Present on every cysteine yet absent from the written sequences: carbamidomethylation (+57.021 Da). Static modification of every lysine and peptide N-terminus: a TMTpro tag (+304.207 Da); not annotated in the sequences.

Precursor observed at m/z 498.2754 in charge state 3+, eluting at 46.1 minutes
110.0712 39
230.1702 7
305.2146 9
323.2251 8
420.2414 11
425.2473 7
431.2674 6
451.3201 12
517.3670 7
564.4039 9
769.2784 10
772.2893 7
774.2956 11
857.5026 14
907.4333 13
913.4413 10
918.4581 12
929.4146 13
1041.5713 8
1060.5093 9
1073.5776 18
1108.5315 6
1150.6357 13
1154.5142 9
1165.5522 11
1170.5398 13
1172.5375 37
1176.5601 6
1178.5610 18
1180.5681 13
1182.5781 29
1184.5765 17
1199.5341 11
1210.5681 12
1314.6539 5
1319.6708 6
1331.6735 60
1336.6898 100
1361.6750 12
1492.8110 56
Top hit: DSEGVDIK with a sodium ion in place of a proton (+21.982 Da) (unlocalised), 0.40
Matched peaks:
305.21	whole tag
420.24	b1
451.32	y1
564.40	y2
857.50	y5
929.41	b6
1073.58	y7
1492.81	parent

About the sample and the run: Species sampled: Rattus norvegicus. Sample conditions: material: hippocampus; time: young adult (8 weeks old at start); tmt mix: ethanol gavage and water gavage rats; fraction: 14. Protein digestion was performed with trypsin. MS instrument: Q Exactive HF.